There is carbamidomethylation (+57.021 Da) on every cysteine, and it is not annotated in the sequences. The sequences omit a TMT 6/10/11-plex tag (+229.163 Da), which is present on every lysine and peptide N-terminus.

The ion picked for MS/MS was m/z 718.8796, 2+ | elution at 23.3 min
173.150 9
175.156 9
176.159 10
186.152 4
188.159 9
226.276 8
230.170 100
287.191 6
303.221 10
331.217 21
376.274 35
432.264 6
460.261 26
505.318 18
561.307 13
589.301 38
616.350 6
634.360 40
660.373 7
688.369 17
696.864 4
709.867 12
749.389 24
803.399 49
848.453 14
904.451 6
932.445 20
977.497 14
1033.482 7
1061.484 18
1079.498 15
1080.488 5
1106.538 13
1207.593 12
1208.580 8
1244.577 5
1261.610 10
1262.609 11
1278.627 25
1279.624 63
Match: TEEVDEEK - secure
Mods: only the fixed ones | Elemental formula: C55[13C]8H103N11[15N]2O24 | Mass error: -0.1 ppm | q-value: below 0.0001 | Source protein: Tyrosine-protein kinase BAZ1B (BAZ1B, Q9UIG0) | Protein's organism: Homo sapiens | Neutral mass: 1435.745 Da
Annotated peaks: 230.170: tag ion; 303.221: a1; 331.217: b1; 376.274: y1; 432.264: a2; 460.261: b2; 505.318: y2; 561.307: a3; 589.301: b3; 616.350: y3-H2O; 634.360: y3; 660.373: a4; 688.369: b4; 709.867: parent-H2O++; 749.389: y4; 803.399: b5; 848.453: y5; 904.451: a6; 932.445: b6; 977.497: y6; 1033.482: a7; 1061.484: b7; 1106.538: y7

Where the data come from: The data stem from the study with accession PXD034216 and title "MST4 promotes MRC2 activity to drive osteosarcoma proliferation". The material is from Homo sapiens. The sample: strain: SaOS-2; material: osteosarcoma cells; tmt mix: MST4 overexpression and empty vector control, three replicates each. Protein cleavage by trypsin. These are HCD spectra acquired on Orbitrap Fusion.